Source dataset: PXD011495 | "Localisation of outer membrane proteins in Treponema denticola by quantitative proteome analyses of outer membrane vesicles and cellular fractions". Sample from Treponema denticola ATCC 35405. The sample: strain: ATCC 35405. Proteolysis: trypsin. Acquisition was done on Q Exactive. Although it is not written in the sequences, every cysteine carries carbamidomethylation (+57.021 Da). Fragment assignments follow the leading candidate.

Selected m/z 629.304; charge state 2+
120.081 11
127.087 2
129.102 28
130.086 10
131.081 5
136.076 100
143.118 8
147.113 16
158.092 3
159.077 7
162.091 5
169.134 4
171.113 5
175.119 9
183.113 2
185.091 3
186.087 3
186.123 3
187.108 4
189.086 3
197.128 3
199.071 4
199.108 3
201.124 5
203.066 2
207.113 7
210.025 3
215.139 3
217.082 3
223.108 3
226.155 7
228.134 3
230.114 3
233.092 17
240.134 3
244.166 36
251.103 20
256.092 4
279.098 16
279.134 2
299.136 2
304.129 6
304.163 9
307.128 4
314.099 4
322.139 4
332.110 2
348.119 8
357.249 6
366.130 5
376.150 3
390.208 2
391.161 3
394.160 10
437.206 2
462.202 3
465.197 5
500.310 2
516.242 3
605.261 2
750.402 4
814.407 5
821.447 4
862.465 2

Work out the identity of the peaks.
136.08 (Imm-Y), 244.17 (y2), 129.10 (y1-H2O), 251.10 (a2), 279.10 (b2), 147.11 (y1), 394.16 (int SYE[Methyl]), 130.09 (y1-NH3), 348.12 (b3-H2O), 159.08 (int SA), 226.16 (y2-H2O), 357.25 (y3), 304.13 (int ASY-H2O), 131.08 (int SA-CO), 366.13 (b3), 465.20 (int ASYE[Methyl]), 307.13 (int YE[Methyl]), 750.40 (y6), 322.14 (int ASY), 821.45 (y7), 230.11 (int SAA), 376.15 (int SYE[Methyl]-H2O), 279.13 (int YE[Methyl]-CO), 203.07 (int DS), 500.31 (y4)

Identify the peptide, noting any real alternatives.
YDSAASYE[Methyl]LPK
Estimated confidence: 90%

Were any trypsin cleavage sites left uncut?
No.